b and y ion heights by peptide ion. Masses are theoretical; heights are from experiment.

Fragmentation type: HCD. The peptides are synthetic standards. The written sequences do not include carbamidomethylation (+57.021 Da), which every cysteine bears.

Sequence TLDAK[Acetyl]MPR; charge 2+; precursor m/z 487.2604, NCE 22
* 175.119;1 "y1"
* 215.139;36 "b2"
* 272.172;8 "y2"
* 330.166;10 "b3"
* 380.195;7 "y6++"
* 401.203;3 "b4"
* 403.212;9 "y3"
* 436.737;6 "y7++"
* 571.309;3 "b5"
* 573.318;10 "y4"
* 644.355;14 "y5"
* 702.349;2 "b6"
* 759.382;100 "y6"
* 872.466;2 "y7"

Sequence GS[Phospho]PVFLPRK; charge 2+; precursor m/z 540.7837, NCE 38
* 147.113;1 "y1"
* 303.214;2 "y2"
* 400.267;26 "y3"
* 428.774;3 "y7++"
* 513.351;25 "y4"
* 660.419;100 "y5"
* 759.488;53 "y6"
* 856.540;4 "y7"

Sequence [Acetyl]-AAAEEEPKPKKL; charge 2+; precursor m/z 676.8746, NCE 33
* 185.092;100 "b2"
* 256.129;72 "b3"
* 260.197;38 "y2"
* 355.750;2 "y6++"
* 385.172;33 "b4"
* 388.292;6 "y3"
* 484.792;4 "y8++"
* 485.345;59 "y4"
* 514.214;13 "b5"
* 549.314;8 "y9++"
* 584.832;15 "y10++"
* 611.327;11 "b11++"
* 613.440;6 "y5"
* 620.351;23 "y11++"
* 643.257;2 "b6"
* 710.492;52 "y6"
* 839.535;11 "y7"
* 965.457;1 "b9"
* 968.578;21 "y8"
* 1093.552;8 "b10"
* 1097.620;23 "y9"
* 1168.657;12 "y10"
* 1239.694;3 "y11"

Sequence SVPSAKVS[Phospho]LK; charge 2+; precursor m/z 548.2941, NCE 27
* 147.113;2 "y1"
* 187.108;10 "b2"
* 260.197;2 "y2"
* 427.195;1 "y3"
* 455.244;100 "y8++"
* 654.359;1 "y5"
* 725.396;3 "y6"
* 812.428;3 "y7"
* 909.481;26 "y8"

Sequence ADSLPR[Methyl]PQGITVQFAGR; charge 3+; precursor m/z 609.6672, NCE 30
* 187.071;7 "b2"
* 274.103;10 "b3"
* 303.178;2 "y3"
* 450.246;5 "y4"
* 578.305;8 "y5"
* 587.322;1 "y11++"
* 672.381;2 "y12++"
* 677.373;4 "y6"
* 720.907;100 "y13++"
* 777.449;6 "y14++"
* 778.421;7 "y7"
* 820.965;28 "y15++"
* 878.479;5 "y16++"
* 936.490;2 "b9"
* 1049.574;1 "b10"
* 1150.621;1 "b11"
* 1173.637;2 "y11"

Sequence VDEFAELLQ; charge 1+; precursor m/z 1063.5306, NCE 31
* 147.076;74 "y1"
* 215.103;42 "b2"
* 260.160;71 "y2"
* 344.145;100 "b3"
* 491.214;55 "b4"
* 562.251;72 "b5"
* 691.293;99 "b6"
* 804.377;51 "b7"

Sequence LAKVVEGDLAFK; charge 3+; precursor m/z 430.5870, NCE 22
* 147.113;6 "y1"
* 185.128;9 "b2"
* 239.655;4 "y4++"
* 256.184;3 "b5++"
* 294.181;10 "y2"
* 297.168;2 "y5++"
* 313.223;2 "b3"
* 320.705;9 "b6++"
* 325.679;2 "y6++"
* 349.216;2 "b7++"
* 365.218;22 "y3"
* 390.200;1 "y7++"
* 406.729;7 "b8++"
* 412.292;7 "b4"
* 439.735;1 "y8++"
* 463.271;2 "b9++"
* 478.302;17 "y4"
* 511.360;12 "b5"
* 553.316;36 "y10++"
* 588.835;100 "y11++"
* 593.329;8 "y5"
* 640.403;5 "b6"
* 650.351;44 "y6"
* 697.424;1 "b7"
* 779.393;17 "y7"
* 812.451;12 "b8"
* 878.462;9 "y8"
* 977.530;10 "y9"

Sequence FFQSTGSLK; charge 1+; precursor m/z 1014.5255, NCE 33
* 147.113;17 "y1"
* 260.197;17 "y2"
* 295.144;37 "b2"
* 347.229;32 "y3"
* 404.250;76 "y4"
* 423.203;48 "b3"
* 505.298;73 "y5"
* 510.235;13 "b4"
* 592.330;100 "y6"
* 611.282;5 "b5"
* 668.304;7 "b6"
* 720.389;41 "y7"
* 755.336;13 "b7"
* 867.457;23 "y8"
* 868.420;7 "b8"

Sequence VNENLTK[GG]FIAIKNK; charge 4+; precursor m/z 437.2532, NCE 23
* 147.113;2 "y1"
* 214.119;11 "b2"
* 251.671;1 "y4++"
* 261.156;5 "y2"
* 287.190;5 "y5++"
* 343.161;2 "b3"
* 343.732;3 "y6++"
* 359.226;4 "y8+++"
* 389.251;7 "y3"
* 392.908;9 "y9+++"
* 417.266;13 "y7++"
* 430.603;6 "y10+++"
* 457.204;9 "b4"
* 468.617;3 "y11+++"
* 502.335;9 "y4"
* 511.631;23 "y12+++"
* 538.335;32 "y8++"
* 549.646;100 "y13+++"
* 570.288;7 "b5"
* 573.372;23 "y5"
* 588.859;29 "y9++"
* 645.401;11 "y10++"
* 671.336;1 "b6"
* 686.456;5 "y6"
* 702.422;26 "y11++"
* 766.943;5 "y12++"
* 833.524;2 "y7"

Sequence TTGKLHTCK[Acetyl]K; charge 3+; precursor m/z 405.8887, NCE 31
* 147.113;38 "y1"
* 203.103;11 "b2"
* 317.218;32 "y2"
* 358.181;12 "y5++"
* 414.723;17 "y6++"
* 477.249;32 "y3"
* 478.771;29 "y7++"
* 507.282;100 "y8++"
* 557.805;42 "y9++"
* 578.297;69 "y4"
* 715.356;67 "y5"
* 828.440;29 "y6"